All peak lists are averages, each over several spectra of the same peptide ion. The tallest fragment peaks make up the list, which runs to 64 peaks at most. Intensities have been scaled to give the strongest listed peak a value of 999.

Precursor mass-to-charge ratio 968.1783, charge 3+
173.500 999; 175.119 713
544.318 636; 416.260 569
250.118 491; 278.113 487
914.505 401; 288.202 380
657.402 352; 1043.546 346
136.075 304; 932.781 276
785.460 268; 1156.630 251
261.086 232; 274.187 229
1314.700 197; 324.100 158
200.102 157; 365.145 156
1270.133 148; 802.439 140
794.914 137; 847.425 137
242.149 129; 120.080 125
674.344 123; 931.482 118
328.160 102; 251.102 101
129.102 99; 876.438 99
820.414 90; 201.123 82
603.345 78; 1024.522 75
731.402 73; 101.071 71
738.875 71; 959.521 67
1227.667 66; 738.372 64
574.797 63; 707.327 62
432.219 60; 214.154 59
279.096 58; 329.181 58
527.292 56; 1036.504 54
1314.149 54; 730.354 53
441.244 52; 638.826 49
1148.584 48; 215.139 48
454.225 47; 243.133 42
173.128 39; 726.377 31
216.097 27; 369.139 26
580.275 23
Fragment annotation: 101.071 [Imm-Q], 136.075 [Imm-Y], 173.128 [LS-CO internal], 175.119 [y1], 200.102 [QA internal], 201.123 [LS internal], 214.154 [QL-CO internal], 215.139 [LE-CO internal], 216.097 [SQ internal], 242.149 [QL internal], 243.133 [LE internal], 288.202 [y2], 324.100 [YC(cam) internal], 328.160 [QAQ internal], 329.181 [QLS internal], 416.260 [y3], 441.244 [QIQA internal], 454.225 [b7²⁺], 527.292 [y4-NH3], 544.318 [y4], 574.797 [b9²⁺], 638.826 [b10²⁺], 657.402 [y5], 674.344 [b11²⁺], 707.327 [b5], 738.372 [b12²⁺], 738.875 [b12²⁺ M+1], 785.460 [y6], 794.914 [b13²⁺], 820.414 [b6], 914.505 [y7], 1043.546 [y8], 1148.584 [b9], 1156.630 [y9], 1227.667 [y10], 1314.700 [y11]
Candidates:
#1 RYC(cam)VQLSQIQAQISALEEQLQQIR | 99%
Share of listed intensity explained: 58%
Protein: Keratin, type I cytoskeletal 10 (KRT10, P13645)
Protein positions: 399-422
Protein's organism: Homo sapiens
Order not shown by the fragments: R1-Q5, Q8-I9

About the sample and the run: The origin of the sample is Homo sapiens. Fragmentation technique: HCD.